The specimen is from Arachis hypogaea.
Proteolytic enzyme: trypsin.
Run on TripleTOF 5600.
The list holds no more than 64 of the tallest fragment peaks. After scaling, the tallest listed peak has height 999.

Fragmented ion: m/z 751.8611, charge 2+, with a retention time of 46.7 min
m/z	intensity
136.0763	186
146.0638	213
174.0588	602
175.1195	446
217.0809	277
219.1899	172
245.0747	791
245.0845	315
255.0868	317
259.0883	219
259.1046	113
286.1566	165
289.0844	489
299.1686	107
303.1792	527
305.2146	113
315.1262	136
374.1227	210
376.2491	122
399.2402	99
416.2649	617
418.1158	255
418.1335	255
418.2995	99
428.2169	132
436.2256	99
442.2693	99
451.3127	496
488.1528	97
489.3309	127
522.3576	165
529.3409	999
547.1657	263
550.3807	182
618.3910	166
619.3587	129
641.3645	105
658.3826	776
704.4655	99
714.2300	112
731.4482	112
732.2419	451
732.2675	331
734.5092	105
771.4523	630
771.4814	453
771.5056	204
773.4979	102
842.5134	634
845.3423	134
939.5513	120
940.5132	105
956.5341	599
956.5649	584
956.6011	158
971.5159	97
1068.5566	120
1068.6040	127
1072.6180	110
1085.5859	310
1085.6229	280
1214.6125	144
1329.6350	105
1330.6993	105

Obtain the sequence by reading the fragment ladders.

The precursor at m/z 751.8611 with charge 2+ has a neutral mass of 1501.708 Da.

y ladder, starting at 19.018 for water plus a proton, read from the C-terminus:
y1 175.1195: +156.1017 = R
y2 303.1792: +128.0597 = Q
y3 416.2649: +113.0857 = L/I
y4 529.3409: +113.0760 = L/I
y5 658.3826: +129.0417 = E
y6 771.4814: +113.0988 = L/I
y7 842.5134: +71.0320 = A
y8 956.5649: +114.0515 = N
From the last y ion to the whole peptide (MH+): 546.15 = an open gap

b ladder as read from the N-terminus, with a proton (1.007) as the base:
b1 174.0588: +173.0515 = M with the terminal +42.01
b2 289.0844: +115.0256 = D
b3 418.1335: +129.0491 = E
b4 547.1657: +129.0322 = E
b6 732.2419: +185.0762 = maybe A + N, or G + Q; order not shown
b7 845.3423: +113.1004 = L/I

Answer: the peptide is (+42.01)-MDEENALELLQR, with calculated mass 1501.708 Da. The steps do not tell L from I, so the letters chosen there are not shown by the ladders.

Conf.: 99%
Interpreted peaks:
  175.1195 y1
  303.1792 y2
  416.2649 y3
  529.3409 y4
  658.3826 y5
  771.4814 y6
  842.5134 y7
  956.5649 y8
  1085.5859 y9
  174.0588 b1
  289.0844 b2
  418.1335 b3
  547.1657 b4
  732.2419 b6
  845.3423 b7
  286.1566 y2-NH3
  399.2402 y3-NH3
  641.3645 y5-NH3
  1068.5566 y9-NH3
  714.2300 b6-H2O
  146.0638 a1
  374.1227 DEE internal
  428.2169 ENAL internal